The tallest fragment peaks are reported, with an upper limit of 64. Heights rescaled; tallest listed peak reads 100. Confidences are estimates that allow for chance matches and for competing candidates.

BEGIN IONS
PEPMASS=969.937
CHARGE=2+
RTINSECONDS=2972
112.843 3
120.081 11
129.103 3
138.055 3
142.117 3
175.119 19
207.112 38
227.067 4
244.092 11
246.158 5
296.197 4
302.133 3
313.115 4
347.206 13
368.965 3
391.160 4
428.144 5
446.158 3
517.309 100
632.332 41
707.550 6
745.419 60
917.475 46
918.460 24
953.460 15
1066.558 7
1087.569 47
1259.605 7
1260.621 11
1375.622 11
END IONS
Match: SFQDSDGDGIGDLN(deam)GITAR (99%)
Modified residues: deamidation on N14
Share of listed intensity explained: 78%
Cleavages seen: 9 of 18
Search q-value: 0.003
Source protein: alpha-glucosidase (hbg2, A0A8U0WQC4)
Protein's organism: Apis mellifera
Order not shown by the fragments: S1-D6, G7-D8, G9-I10, G11-D12, G15-I16
Marked peaks:
120.081  immonium F
175.119  y1
207.112  a2
244.092  internal QD
246.158  y2
347.206  y3
391.160  internal FQD
517.309  y5
632.332  y6
745.419  y7
917.475  y9
1087.569  y11
1259.605  y13

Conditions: Source organism: Apis mellifera. Protein digestion was performed with trypsin. Mass spectrometer: Q Exactive.